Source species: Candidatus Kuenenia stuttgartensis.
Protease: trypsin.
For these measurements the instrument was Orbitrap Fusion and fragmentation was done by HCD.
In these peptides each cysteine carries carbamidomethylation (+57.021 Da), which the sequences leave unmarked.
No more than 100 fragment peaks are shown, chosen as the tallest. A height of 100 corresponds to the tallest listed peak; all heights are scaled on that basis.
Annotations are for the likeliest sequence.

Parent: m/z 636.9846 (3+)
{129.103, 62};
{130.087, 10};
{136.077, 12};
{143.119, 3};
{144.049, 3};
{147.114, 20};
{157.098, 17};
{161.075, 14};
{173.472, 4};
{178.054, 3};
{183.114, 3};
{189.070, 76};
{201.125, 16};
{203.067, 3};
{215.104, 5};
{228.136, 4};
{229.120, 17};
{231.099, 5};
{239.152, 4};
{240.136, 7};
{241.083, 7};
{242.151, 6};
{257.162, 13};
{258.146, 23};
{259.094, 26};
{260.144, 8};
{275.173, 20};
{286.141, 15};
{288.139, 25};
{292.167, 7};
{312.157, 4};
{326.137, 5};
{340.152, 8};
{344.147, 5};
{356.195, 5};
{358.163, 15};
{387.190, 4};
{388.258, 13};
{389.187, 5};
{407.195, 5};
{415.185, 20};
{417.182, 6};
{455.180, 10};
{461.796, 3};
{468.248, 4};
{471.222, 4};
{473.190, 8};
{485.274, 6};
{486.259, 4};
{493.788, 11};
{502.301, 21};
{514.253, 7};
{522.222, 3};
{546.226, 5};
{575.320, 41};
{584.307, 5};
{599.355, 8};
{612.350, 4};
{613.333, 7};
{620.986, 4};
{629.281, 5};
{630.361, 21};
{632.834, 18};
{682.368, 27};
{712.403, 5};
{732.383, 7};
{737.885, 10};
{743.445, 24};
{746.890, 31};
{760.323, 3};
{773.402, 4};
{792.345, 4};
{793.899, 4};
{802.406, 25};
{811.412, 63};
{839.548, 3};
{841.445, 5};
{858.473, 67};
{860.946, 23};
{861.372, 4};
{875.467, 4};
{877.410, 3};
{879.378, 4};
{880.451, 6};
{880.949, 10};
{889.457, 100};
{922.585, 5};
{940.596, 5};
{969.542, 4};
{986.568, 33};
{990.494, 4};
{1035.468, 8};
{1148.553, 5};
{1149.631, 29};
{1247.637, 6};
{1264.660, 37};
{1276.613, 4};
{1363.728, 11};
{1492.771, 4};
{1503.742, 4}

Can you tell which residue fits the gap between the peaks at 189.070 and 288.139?
The residue matching the gap of 99.069 is valine (V), residue mass 99.068.

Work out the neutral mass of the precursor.
1907.932 Da [(m/z − 1.00728) × 3].

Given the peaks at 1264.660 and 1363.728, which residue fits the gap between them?
The spacing of 99.068 matches valine (V), whose residue mass is 99.068.

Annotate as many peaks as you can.
147.114 y_1 +K | 275.173 y_2 +Q | 388.258 y_3 +L | 502.301 y_4 +N | 630.361 y_5 +Q | 743.445 y_6 +I | 858.473 y_7 +D | 986.568 y_8 +K | 493.788 y_8^2 | 1149.631 y_9 +Y | 575.320 y_9^2 | 1264.660 y_10 +D | 632.834 y_10^2 | 1363.728 y_11 +V | 682.368 y_11^2 | 1492.771 y_12 +E | 746.890 y_12^2 | 811.412 y_13^2 +E | 860.946 y_14^2 +V | 889.457 y_15^2 +G | 189.070 b_2 +MG | 288.139 b_3 +V | 417.182 b_4 +E | 546.226 b_5 +E | 760.323 b_7 +VD | 129.103 y_1-H2O | 130.087 y_1-NH3 | 257.162 y_2-H2O | 258.146 y_2-NH3 | 485.274 y_4-NH3 | 613.333 y_5-NH3 | 841.445 y_7-NH3 | 969.542 y_8-NH3 | 1247.637 y_10-NH3 | 737.885 y_12-H2O^2 | 802.406 y_13-H2O^2 | 880.451 y_15-H2O^2 | 880.949 y_15-NH3^2 | 161.075 a_2 | 260.144 a_3 | 389.187 a_4 | 157.098 int. GV | 201.125 int. VE-CO | 215.104 int. VD | 228.136 int. NL | 229.120 int. VE | 231.099 int. EE-CO | 241.083 int. EE-H2O | 242.151 int. IQ | 259.094 int. EE | 286.141 int. GVE | 292.167 int. YK | 326.137 int. EVD-H2O | 340.152 int. VEE-H2O | 344.147 int. EVD | 356.195 int. IQN | 358.163 int. VEE | 407.195 int. DYK | 415.185 int. GVEE | 471.222 int. DIQN | 473.190 int. EEVD | 522.222 int. DYKD | 136.077 imm. Y

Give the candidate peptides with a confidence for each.
  MGVEEVDYKDIQNLQK (confidence 99%)

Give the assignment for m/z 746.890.
The ion y_12^2 gives the peak at m/z 746.890; it corresponds to the last 12 residues (EVDYKDIQNLQK), charge 2+.